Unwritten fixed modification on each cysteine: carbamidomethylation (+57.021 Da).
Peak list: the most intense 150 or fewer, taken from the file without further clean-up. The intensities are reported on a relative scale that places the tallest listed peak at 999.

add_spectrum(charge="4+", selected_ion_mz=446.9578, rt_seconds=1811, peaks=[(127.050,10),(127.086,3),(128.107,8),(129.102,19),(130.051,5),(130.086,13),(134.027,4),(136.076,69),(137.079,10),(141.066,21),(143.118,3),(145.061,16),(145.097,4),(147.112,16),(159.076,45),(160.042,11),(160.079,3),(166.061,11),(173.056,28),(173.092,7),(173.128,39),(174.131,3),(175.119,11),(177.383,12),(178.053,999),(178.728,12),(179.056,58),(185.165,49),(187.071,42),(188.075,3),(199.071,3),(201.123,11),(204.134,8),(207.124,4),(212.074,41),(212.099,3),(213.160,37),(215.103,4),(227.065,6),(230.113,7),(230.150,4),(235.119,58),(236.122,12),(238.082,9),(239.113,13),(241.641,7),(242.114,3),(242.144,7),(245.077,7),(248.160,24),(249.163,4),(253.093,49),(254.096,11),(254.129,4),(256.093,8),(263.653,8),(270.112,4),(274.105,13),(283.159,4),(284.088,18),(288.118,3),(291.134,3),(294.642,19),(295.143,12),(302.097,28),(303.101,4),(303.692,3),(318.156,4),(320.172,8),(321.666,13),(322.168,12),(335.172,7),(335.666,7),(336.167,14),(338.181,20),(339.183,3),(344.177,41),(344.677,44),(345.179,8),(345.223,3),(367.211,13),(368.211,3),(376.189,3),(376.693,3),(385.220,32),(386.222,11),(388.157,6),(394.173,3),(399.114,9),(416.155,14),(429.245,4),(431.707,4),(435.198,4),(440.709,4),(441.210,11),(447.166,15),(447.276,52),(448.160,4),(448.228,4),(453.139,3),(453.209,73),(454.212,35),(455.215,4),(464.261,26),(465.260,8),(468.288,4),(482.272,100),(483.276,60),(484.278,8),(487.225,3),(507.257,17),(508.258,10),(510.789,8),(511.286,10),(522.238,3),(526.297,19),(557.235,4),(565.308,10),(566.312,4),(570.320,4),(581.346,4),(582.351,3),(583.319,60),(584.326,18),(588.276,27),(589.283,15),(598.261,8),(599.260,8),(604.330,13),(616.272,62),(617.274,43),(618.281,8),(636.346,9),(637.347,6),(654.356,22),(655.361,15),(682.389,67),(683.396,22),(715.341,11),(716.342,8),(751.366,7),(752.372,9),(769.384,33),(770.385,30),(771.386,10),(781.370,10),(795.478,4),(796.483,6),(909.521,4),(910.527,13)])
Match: SIHDYVDGEDATPHTK
Chance of being right: 99%
Alternatives: none
Modified residues: none
Molecular formula: C76H113N21O29
Calculated monoisotopic mass: 1783.8013 Da
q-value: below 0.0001
Taxon: Amycolatopsis mediterranei
Precursor neutral mass: 1783.802 Da
Residues the ladder does not order: S1-I2, D7-E9
Fragment ions: 129.102 = y1-H2O | 130.086 = y1-NH3 | 136.076 = Imm-Y | 137.079 = Imm-Y 13C | 147.112 = y1 | 173.128 = a2 | 174.131 = a2 13C | 201.123 = b2 | 230.150 = y2-H2O | 241.641 = y4²⁺ | 248.160 = y2 | 249.163 = y2 13C | 283.159 = y5-H2O²⁺ | 284.088 = int(DGE-H2O) | 288.118 = int(DAT) | 302.097 = int(DGE) | 303.101 = int(DGE) 13C | 318.156 = int(TPH-H2O) | 320.172 = b3-H2O | 336.167 = int(TPH) | 338.181 = b3 | 339.183 = b3 13C | 367.211 = y3-H2O | 368.211 = y3-H2O 13C | 376.189 = y7-H2O²⁺ | 385.220 = y3 | 386.222 = y3 13C | 416.155 = int(HDY) | 435.198 = b4-H2O | 440.709 = y8-H2O²⁺ | 453.209 = b4 | 454.212 = b4 13C | 455.215 = b4 13C2 | 464.261 = y4-H2O | 482.272 = y4 | 483.276 = y4 13C | 484.278 = y4 13C2 | 565.308 = y5-H2O | 566.312 = y5-H2O 13C | 583.319 = y5 | 584.326 = y5 13C | 588.276 = a5 | 589.283 = a5 13C | 598.261 = b5-H2O | 616.272 = b5 | 617.274 = b5 13C | 618.281 = b5 13C2 | 636.346 = y6-H2O | 637.347 = y6-H2O 13C | 654.356 = y6 | 655.361 = y6 13C | 715.341 = b6 | 716.342 = b6 13C | 751.366 = y7-H2O | 769.384 = y7 | 770.385 = y7 13C | 771.386 = y7 13C2

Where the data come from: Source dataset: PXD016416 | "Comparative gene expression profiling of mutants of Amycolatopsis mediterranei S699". The biological material was derived from Amycolatopsis mediterranei S699. Sample details: material: cells. Protein digestion was performed with trypsin. The mass spectrometer was Q Exactive.